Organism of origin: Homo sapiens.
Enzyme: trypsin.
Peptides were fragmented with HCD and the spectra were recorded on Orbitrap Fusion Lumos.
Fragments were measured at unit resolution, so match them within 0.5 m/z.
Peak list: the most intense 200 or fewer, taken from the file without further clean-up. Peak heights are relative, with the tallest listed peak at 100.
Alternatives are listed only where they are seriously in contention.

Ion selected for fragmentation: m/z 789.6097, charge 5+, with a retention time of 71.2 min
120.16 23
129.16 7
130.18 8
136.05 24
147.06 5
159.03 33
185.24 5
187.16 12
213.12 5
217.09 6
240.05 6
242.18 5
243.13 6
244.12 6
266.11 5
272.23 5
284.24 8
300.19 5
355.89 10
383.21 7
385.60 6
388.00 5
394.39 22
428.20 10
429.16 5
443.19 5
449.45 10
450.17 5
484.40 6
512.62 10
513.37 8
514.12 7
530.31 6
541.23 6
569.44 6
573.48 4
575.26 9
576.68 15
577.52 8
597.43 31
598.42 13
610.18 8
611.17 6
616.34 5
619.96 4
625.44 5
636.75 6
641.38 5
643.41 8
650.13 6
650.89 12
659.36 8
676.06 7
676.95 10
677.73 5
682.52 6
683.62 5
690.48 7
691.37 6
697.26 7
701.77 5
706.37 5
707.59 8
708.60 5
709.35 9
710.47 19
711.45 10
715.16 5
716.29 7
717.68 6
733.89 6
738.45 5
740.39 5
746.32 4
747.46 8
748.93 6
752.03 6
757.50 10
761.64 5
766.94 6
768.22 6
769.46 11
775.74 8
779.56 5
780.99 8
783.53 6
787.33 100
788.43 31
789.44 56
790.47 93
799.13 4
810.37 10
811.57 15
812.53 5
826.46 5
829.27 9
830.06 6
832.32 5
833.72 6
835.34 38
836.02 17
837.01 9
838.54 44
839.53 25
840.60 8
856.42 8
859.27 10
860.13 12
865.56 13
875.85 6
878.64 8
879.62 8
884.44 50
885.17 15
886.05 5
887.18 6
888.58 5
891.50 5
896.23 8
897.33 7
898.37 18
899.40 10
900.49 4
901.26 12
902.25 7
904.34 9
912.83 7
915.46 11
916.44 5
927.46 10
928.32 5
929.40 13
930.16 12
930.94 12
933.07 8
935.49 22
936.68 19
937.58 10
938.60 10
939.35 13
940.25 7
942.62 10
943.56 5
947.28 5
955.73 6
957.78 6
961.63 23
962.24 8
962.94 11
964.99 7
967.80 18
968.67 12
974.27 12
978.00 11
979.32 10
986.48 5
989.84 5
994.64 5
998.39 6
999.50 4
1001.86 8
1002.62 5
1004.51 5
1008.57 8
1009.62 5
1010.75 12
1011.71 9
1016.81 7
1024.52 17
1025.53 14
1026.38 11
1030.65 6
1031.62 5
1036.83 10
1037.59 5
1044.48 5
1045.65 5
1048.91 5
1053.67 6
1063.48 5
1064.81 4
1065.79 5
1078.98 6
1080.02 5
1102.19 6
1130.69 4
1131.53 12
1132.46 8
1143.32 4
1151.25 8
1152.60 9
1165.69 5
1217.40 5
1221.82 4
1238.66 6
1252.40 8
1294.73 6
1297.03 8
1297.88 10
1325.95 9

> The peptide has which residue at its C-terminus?
K (lysine).

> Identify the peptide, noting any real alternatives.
{"RILTILQWLTLPDHERPSVYAFYSEQPDFSGHK": 0.99}

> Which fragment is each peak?
120.16 (imm. F); 136.05 (imm. Y); 147.06 (y1); 159.03 (imm. W); 242.18 (a2); 284.24 (y2); 355.89 (b6^2); 383.21 (b3); 394.39 (y7^2); 428.20 (y4); 484.40 (b4); 575.26 (y5); 597.43 (b5); 598.42 (b5 iso1); 710.47 (b6); 711.45 (b6 iso1); 787.33 (y7); 788.43 (y7 iso1); 835.34 (b21^3); 838.54 (b7); 839.53 (b7 iso1); 884.44 (b22^3); 898.37 (y8-17); 899.40 (y8-17 iso1); 915.46 (y8); 916.44 (y8 iso1); 1024.52 (b8); 1025.53 (b8 iso1); 1044.48 (y9); 1131.53 (y10); 1132.46 (y10 iso1); 1238.66 (b10); 1252.40 (b21^2); 1297.03 (y22^2); 1325.95 (b22^2)

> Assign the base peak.
The ion observed at m/z 787.33 is y7. It represents the last 7 residues (PDFSGHK), charge 1+.

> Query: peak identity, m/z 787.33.
The identity of the m/z 787.33 peak is y7: the last 7 residues (PDFSGHK), charge 1+.